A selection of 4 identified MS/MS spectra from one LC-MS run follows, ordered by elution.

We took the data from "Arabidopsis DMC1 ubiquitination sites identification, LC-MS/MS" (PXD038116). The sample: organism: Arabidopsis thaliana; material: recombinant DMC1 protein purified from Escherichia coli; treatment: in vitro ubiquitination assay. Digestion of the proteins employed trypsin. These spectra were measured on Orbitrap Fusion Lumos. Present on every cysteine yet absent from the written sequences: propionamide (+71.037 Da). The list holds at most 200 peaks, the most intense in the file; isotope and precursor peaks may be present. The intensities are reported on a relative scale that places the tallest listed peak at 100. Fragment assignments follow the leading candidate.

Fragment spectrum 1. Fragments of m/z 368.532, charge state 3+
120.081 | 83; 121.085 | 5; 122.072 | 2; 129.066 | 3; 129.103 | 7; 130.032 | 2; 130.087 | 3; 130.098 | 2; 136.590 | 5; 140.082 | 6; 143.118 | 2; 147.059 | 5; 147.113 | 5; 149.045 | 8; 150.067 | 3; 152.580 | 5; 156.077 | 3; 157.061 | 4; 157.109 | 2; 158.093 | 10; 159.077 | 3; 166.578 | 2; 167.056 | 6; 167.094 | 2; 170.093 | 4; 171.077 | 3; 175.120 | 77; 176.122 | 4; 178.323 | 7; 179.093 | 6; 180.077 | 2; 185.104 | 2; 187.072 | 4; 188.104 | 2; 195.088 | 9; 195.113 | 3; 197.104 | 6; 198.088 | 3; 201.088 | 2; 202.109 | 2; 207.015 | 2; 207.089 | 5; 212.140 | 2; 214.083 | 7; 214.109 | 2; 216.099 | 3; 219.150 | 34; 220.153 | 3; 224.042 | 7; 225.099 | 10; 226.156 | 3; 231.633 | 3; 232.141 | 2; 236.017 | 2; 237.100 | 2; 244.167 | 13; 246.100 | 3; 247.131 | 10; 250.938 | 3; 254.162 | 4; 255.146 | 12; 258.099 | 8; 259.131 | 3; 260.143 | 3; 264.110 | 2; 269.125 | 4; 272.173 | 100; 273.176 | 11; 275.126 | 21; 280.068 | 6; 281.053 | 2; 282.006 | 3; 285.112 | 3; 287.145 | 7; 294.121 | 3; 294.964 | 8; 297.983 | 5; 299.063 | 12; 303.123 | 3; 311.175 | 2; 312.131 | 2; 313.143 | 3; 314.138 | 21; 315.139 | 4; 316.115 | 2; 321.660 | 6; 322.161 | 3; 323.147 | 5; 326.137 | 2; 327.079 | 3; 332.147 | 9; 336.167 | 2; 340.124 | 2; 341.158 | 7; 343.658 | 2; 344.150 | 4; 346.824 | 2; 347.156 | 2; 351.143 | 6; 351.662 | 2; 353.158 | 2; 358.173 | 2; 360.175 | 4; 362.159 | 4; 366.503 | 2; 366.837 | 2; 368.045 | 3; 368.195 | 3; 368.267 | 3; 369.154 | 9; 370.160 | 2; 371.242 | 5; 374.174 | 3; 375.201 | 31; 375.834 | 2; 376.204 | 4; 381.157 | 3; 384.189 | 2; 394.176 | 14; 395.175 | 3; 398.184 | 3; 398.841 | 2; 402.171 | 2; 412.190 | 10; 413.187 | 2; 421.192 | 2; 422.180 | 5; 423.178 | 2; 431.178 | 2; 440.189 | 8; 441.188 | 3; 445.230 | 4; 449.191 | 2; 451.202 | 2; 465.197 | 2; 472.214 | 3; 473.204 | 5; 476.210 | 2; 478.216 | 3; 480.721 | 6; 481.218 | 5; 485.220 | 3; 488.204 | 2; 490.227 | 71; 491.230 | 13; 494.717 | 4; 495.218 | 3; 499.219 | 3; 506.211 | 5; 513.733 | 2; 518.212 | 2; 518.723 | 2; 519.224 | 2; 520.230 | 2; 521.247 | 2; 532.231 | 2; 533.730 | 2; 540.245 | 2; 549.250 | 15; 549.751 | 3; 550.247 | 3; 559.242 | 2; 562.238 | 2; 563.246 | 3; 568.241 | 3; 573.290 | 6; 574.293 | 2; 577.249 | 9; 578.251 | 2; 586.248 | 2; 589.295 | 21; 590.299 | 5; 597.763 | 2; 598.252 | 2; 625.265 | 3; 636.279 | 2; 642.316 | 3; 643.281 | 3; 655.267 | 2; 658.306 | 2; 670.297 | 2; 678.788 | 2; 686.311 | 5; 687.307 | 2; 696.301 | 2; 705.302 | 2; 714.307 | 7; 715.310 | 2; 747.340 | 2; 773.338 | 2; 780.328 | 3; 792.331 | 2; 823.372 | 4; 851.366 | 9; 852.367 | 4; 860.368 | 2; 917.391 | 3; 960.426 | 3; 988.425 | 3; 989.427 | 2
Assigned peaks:
147.113	y1 +K
244.167	y2 +P
195.088	b2 +HG
332.147	b3 +H
166.578	b3^2
445.230	b4 +L
573.290	b5 +Q
287.145	b5^2
747.340	b6 +C
374.174	b6^2
129.103	y1-18
130.087	y1-17
226.156	y2-18
314.138	b3-18
167.094	a2
315.139	b3-18 iso1
574.293	b5 iso1
First choice: HGHLQCLPK (90%)
PTMs: only the fixed ones
Calculated monoisotopic mass: 1102.5706 Da
Measured neutral mass: 1102.574 Da

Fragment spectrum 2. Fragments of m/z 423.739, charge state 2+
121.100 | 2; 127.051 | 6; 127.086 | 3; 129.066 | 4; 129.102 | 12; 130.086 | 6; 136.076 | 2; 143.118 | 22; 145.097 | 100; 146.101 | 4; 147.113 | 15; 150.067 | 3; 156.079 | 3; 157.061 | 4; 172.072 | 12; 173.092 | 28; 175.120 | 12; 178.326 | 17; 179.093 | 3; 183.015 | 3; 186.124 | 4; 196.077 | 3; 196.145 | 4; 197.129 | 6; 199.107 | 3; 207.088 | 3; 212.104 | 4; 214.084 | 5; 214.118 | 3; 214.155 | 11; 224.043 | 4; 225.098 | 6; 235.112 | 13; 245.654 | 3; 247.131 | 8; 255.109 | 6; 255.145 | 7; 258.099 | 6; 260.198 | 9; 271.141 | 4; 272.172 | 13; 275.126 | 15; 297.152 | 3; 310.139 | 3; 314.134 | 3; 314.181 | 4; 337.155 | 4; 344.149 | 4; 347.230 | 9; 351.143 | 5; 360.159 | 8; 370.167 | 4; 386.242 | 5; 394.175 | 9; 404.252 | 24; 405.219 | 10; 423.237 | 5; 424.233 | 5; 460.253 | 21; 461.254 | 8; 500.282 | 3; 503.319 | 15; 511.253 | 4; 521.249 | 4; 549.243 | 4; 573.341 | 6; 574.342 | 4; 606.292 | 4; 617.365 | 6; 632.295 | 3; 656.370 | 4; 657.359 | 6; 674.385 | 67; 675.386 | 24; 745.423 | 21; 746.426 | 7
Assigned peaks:
147.113	y1 +K
260.198	y2 +L
347.230	y3 +S
404.252	y4 +G
503.319	y5 +V
617.365	y6 +N
674.385	y7 +G
745.423	y8 +A
173.092	b2 +TA
129.102	y1-18
130.086	y1-17
386.242	y4-18
656.370	y7-18
657.359	y7-17
212.104	b3-18
145.097	a2
129.066	internal AG
172.072	internal GN
186.124	internal NV-28
214.118	internal NV
271.141	internal GNV
146.101	a2 iso1
675.386	y7 iso1
746.426	y8 iso1
First choice: TAGNVGSLK (99%)
PTMs: none
Calculated monoisotopic mass: 845.4607 Da
Measured neutral mass: 845.463 Da

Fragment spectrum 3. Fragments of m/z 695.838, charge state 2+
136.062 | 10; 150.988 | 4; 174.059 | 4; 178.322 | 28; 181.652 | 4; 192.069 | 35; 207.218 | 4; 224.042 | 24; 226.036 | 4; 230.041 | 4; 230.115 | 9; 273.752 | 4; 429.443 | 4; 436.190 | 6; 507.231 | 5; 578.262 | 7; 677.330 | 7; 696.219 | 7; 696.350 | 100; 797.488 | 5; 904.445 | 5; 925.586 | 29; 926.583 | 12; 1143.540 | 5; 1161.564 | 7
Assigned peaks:
436.190	y3 +CDK
507.231	y4 +A
578.262	y5 +A
677.330	y6 +V
904.445	y8 +QV
1161.564	y10 +EQ
230.115	b2 +TQ
1143.540	y10-18
First choice: TQEQQVVAACDK (99%)
PTMs: only the fixed ones
Calculated monoisotopic mass: 1389.6558 Da
Measured neutral mass: 1389.661 Da

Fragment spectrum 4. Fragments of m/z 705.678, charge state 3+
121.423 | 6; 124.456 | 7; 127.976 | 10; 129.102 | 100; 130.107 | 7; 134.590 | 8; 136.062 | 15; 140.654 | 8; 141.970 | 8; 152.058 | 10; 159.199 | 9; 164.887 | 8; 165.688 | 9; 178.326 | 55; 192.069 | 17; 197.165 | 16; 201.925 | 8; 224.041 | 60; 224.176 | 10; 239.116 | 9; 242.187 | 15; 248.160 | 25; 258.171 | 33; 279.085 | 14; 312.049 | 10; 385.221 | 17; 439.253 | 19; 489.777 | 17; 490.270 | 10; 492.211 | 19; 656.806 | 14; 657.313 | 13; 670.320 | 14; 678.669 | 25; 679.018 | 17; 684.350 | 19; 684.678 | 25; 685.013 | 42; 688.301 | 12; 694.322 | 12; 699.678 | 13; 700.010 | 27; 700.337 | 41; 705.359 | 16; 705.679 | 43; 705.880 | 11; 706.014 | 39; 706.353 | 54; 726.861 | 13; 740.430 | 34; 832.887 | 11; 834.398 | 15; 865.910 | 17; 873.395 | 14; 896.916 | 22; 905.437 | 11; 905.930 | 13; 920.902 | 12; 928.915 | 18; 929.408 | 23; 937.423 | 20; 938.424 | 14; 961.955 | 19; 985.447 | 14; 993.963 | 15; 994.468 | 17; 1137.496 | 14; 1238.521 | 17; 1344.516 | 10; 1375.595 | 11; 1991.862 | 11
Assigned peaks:
248.160	y2 +TK
385.221	y3 +H
1137.496	y9
1238.521	y10 +T
1375.595	y11 +H
688.301	y11^2
873.395	y15^2
937.423	y16^2 +Q
993.963	y17^2 +L
242.187	b2 +KL
740.430	b7
439.253	b8^2 +H
489.777	b9^2 +T
865.910	b15^2
129.102	y1-18
928.915	y16-17^2
985.447	y17-17^2
224.176	b2-18
684.350	p-64^3
699.678	p-18^3
700.010	p-17^3
705.679	p^3
130.107	y1-18 iso1
706.014	p^3 iso1
706.353	p^3 iso2
994.468	y17^2 iso1
First choice: KLQEAGIHTCNGLM(+15.99)M(+15.99)HTK (90%)
PTMs: oxidation on M14 and oxidation on M15
Calculated monoisotopic mass: 2114.0071 Da
Measured neutral mass: 2114.012 Da